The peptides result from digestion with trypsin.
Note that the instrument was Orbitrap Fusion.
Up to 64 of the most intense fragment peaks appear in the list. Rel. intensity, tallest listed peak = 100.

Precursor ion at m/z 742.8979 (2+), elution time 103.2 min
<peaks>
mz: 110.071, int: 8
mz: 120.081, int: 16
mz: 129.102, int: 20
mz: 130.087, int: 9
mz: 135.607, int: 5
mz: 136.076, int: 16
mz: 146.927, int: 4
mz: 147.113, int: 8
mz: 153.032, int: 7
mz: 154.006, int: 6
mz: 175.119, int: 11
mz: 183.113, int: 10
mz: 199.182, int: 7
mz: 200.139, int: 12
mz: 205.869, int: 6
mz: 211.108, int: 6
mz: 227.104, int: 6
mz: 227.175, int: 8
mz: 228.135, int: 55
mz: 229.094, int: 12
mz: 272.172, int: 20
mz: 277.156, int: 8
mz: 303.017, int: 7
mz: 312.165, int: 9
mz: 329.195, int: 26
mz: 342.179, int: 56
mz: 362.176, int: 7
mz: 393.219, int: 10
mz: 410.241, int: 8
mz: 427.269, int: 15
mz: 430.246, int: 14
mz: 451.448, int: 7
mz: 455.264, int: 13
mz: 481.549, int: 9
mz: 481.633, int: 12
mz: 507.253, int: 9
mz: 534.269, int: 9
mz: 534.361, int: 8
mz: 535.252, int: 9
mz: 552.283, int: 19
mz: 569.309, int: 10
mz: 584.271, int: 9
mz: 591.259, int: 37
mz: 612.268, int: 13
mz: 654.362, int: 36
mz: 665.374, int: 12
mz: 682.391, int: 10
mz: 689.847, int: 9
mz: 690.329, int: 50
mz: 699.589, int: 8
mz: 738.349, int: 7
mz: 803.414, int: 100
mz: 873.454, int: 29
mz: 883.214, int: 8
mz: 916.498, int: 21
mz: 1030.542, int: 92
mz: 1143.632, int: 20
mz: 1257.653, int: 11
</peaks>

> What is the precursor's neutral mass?
1483.781 Da, which is the difference m/z − 1.00728 multiplied by 2.

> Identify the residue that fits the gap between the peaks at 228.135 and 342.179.
A gap of 114.044 fits asparagine (N), residue mass 114.043.

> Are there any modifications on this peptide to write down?
Yes, as follows: carboxymethylation on C9.

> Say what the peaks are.
- 175.119: y1
- 199.182: int IL-CO
- 200.139: a2
- 211.108: b2-NH3
- 227.175: int IL
- 228.135: b2
- 229.094: int NN
- 312.165: y3-NH3
- 329.195: y3
- 342.179: b3
- 427.269: a4
- 430.246: y4
- 455.264: b4
- 552.283: b5-NH3
- 569.309: b5
- 591.259: y5
- 665.374: b6-NH3
- 682.391: b6
- 690.329: y6
- 803.414: y7
- 916.498: y8
- 1030.542: y9
- 1143.632: y10

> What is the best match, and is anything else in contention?
INNINILVC[+58.0055]TPGR
Confidence: very high

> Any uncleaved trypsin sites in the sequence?
There are none.

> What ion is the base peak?
m/z 803.414 is identified as y7, representing the last 7 residues (LVCTPGR), charge 1+.